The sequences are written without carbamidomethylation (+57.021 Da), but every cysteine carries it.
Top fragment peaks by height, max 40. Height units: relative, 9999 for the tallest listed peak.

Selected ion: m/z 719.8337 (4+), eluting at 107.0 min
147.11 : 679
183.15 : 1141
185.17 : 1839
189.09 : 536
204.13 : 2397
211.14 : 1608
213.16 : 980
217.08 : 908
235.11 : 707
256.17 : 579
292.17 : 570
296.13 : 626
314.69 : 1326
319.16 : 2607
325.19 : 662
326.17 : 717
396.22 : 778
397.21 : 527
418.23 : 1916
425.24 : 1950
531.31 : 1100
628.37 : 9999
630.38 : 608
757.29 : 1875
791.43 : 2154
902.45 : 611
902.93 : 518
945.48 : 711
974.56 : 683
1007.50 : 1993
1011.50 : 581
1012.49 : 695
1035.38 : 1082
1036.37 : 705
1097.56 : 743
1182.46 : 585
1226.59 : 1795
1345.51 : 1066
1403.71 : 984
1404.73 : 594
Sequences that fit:
- GTHM(ox)ENAYDFYKPN(deam)LASEYPLVDGK [probable, 90%]
Modifications: oxidation on M4 and deamidation on N14
Molecular formula: C129H186N30O43S
Calculated mass: 2875.3011 Da
Explained intensity: 82%
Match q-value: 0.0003
Source protein: Hydroxymethylglutaryl-CoA synthase, mitochondrial (Hmgcs2, P22791)
Protein's organism: Rattus norvegicus
Neutral mass: 2875.306 Da
Peak assignments:
mz,ion
628.37,y6
319.16,y3
204.13,y2
791.43,y7
1007.50,y9
425.24,internal PLVD
418.23,y4
757.29,b7
185.17,internal LV-CO
211.14,internal PL
314.69,y6²⁺
183.15,internal PL-CO
531.31,y5
1035.38,b9
1345.51,b11
1403.71,y13
213.16,internal LV
217.08,internal SE
396.22,y7²⁺
326.17,internal PN(deam)L
235.11,internal AY
147.11,y1
296.13,b3
1182.46,b10
292.17,internal YK
189.09,internal SE-CO
397.21,internal PN(deam)LA

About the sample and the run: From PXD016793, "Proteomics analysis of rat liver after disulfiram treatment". Species sampled: Rattus norvegicus. Sample details: strain: Sprague-Dawley; material: liver; treatment: disulfiram; dose: 100 mg/kg body weight; medium: standard diet; time: 12 weeks. Enzymatic digestion was performed using trypsin. How were the spectra acquired? On Q Exactive, using HCD.